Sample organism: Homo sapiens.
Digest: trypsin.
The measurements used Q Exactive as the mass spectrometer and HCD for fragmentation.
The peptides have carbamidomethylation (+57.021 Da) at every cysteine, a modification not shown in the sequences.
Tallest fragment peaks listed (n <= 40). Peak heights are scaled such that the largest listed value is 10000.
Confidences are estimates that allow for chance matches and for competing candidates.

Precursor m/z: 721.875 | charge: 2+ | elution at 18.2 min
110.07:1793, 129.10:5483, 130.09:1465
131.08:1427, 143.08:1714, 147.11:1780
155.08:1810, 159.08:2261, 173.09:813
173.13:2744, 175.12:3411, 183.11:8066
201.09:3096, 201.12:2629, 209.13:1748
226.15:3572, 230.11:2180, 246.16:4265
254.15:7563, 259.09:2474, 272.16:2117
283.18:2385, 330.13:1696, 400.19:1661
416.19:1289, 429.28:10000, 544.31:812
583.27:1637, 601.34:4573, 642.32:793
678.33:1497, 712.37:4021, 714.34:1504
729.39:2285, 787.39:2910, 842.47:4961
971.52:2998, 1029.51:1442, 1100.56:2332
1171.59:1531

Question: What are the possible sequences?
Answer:
* LSAAEEIQGDGPKK (prob. 0.99)

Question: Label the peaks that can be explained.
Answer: 129.10 [y1-18]; 130.09 [y1-17]; 131.08 [int SA-28]; 143.08 [int AA]; 147.11 [y1]; 155.08 [int GP]; 159.08 [int SA]; 173.09 [int AE-28]; 173.13 [a2]; 183.11 [b2-18]; 201.09 [int AE]; 201.12 [b2]; 226.15 [int PK]; 230.11 [int SAA]; 254.15 [b3-18]; 259.09 [int EE]; 272.16 [b3]; 283.18 [int GPK]; 330.13 [int AEE]; 429.28 [y4]; 544.31 [y5]; 583.27 [b6-18]; 601.34 [y6]; 712.37 [y7-17]; 729.39 [y7]; 842.47 [y8]; 971.52 [y9]; 1100.56 [y10]; 1171.59 [y11]